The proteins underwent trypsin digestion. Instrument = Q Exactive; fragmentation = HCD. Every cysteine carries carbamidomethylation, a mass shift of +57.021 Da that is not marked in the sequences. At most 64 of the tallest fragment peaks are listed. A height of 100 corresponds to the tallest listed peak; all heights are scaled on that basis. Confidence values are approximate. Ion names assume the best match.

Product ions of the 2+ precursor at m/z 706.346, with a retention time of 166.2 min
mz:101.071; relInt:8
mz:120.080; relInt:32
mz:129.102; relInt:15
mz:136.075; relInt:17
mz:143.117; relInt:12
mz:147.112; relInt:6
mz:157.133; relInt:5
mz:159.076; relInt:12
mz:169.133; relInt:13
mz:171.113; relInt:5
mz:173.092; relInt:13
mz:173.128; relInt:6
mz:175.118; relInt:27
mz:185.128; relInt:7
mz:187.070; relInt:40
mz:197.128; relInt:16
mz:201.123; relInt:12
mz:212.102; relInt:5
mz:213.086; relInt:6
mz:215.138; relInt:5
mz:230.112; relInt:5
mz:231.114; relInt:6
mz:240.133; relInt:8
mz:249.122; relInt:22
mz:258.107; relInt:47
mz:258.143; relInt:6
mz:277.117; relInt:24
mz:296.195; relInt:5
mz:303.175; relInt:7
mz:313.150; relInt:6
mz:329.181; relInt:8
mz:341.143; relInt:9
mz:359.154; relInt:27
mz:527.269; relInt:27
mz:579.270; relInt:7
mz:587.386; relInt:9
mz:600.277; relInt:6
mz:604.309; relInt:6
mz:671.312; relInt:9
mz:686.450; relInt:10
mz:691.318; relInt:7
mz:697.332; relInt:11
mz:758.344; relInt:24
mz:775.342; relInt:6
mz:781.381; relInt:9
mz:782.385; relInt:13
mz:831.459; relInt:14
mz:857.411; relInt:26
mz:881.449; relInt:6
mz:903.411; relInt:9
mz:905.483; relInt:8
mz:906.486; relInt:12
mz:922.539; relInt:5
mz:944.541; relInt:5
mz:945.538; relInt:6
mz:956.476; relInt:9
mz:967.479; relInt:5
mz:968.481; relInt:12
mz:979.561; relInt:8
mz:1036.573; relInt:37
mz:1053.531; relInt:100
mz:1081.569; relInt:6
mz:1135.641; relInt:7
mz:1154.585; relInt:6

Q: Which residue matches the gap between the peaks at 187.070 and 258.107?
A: It works out to 71.037, which fits alanine (A) (residue mass 71.037).

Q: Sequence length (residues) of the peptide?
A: 13 residues long.

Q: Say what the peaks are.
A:
175.118 → y1 +R
600.277 → y4 +FYD
671.312 → y5 +A
758.344 → y6 +S
857.411 → y7 +V
956.476 → y8 +V
1053.531 → y9 +P
527.269 → y9++
1154.585 → y10 +T
187.070 → b2 +DA
258.107 → b3 +A
359.154 → b4 +T
604.309 → y11-H2O++
341.143 → b4-H2O
159.076 → a2
230.112 → a3
697.332 → p-H2O++
169.133 → internal PV-CO
173.092 → internal AT
197.128 → internal PV
240.133 → internal VSA-H2O
258.143 → internal VSA
296.195 → internal PVV
120.080 → imm. F
136.075 → imm. Y

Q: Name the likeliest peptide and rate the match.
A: {"DAATPVVSAFYDR": 0.99}

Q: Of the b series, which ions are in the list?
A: b2, b3 and b4.

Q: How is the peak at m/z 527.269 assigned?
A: The signal at m/z 527.269 is annotated y9++: the last 9 residues (PVVSAFYDR), charge 2+.

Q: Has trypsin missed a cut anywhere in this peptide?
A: No missed sites.